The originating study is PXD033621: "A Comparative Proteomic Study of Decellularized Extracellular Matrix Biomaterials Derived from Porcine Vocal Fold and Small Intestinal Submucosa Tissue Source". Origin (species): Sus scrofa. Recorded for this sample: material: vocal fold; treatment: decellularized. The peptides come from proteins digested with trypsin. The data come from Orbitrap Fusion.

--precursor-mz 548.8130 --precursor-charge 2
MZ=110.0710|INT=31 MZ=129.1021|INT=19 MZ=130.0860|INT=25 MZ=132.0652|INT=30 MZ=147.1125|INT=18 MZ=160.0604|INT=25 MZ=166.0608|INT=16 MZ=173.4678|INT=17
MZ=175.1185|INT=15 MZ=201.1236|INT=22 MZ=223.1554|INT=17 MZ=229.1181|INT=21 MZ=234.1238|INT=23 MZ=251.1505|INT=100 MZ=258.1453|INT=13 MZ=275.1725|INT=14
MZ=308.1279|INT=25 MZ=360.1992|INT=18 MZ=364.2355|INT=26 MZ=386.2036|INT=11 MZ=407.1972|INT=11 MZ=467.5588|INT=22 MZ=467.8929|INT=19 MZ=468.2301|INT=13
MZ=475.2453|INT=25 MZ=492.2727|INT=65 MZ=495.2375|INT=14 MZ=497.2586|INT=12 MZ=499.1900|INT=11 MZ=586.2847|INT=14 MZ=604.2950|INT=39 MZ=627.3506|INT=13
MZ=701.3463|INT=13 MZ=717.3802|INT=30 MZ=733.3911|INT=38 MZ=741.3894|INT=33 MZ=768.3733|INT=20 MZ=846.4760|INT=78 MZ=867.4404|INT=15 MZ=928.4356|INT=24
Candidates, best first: {"LHIVQVVC(+58.01)K": "high"}
Chemical formula: C49H85N13O13S; Monoisotopic mass: 1095.6111 Da; Mass error: +0.4 ppm; Bond coverage: 6 of 8; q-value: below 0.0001; Order taken from the database: V4-V6
Assigned peaks:
MZ=110.0710|INT=31[imm H] MZ=129.1021|INT=19[y1-18] MZ=130.0860|INT=25[y1-17] MZ=132.0652|INT=30[none] MZ=147.1125|INT=18[y1] MZ=160.0604|INT=25[none] MZ=166.0608|INT=16[none] MZ=173.4678|INT=17[none]
MZ=175.1185|INT=15[none] MZ=201.1236|INT=22[none] MZ=223.1554|INT=17[a2] MZ=229.1181|INT=21[none] MZ=234.1238|INT=23[none] MZ=251.1505|INT=100[b2] MZ=258.1453|INT=13[none] MZ=275.1725|INT=14[none]
MZ=308.1279|INT=25[y2] MZ=360.1992|INT=18[none] MZ=364.2355|INT=26[b3] MZ=386.2036|INT=11[none] MZ=407.1972|INT=11[y3] MZ=467.5588|INT=22[none] MZ=467.8929|INT=19[none] MZ=468.2301|INT=13[none]
MZ=475.2453|INT=25[none] MZ=492.2727|INT=65[y8^2+] MZ=495.2375|INT=14[none] MZ=497.2586|INT=12[none] MZ=499.1900|INT=11[none] MZ=586.2847|INT=14[none] MZ=604.2950|INT=39[none] MZ=627.3506|INT=13[none]
MZ=701.3463|INT=13[none] MZ=717.3802|INT=30[none] MZ=733.3911|INT=38[y6] MZ=741.3894|INT=33[none] MZ=768.3733|INT=20[none] MZ=846.4760|INT=78[y7] MZ=867.4404|INT=15[none] MZ=928.4356|INT=24[none]